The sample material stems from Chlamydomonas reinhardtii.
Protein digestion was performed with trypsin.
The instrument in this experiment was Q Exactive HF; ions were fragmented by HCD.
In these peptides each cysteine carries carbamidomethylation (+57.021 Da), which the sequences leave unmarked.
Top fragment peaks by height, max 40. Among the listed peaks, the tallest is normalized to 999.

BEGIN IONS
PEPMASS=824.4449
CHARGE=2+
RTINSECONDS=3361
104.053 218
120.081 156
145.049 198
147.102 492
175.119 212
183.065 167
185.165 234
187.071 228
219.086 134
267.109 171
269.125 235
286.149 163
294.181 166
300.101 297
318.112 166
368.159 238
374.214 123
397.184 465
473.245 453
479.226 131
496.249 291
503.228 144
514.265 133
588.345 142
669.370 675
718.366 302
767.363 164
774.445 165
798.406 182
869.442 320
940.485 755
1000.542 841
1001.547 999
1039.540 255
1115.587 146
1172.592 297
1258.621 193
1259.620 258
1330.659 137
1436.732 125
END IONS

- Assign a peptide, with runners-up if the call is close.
  LVPGNQVAAEPVPSNR
P(correct): 0.99
Not ruled out: none

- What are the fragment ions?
  175.12: y1; 473.25: y4; 669.37: y6; 798.41: y7; 869.44: y8; 940.49: y9; 1039.54: y10; 718.37: y14++; 185.17: a2; 269.13: int. PGN; 294.18: int. PVP; 397.18: int. PGNQ; 496.25: int. PGNQV
Likely co-fragmented peptide: EGMASGNPESVTLQAR, 2+, precursor 823.89. Ions: 187.07: b2; 318.11: b3; 374.21: y3; 588.35: y5; 774.45: y7; 1000.54: y9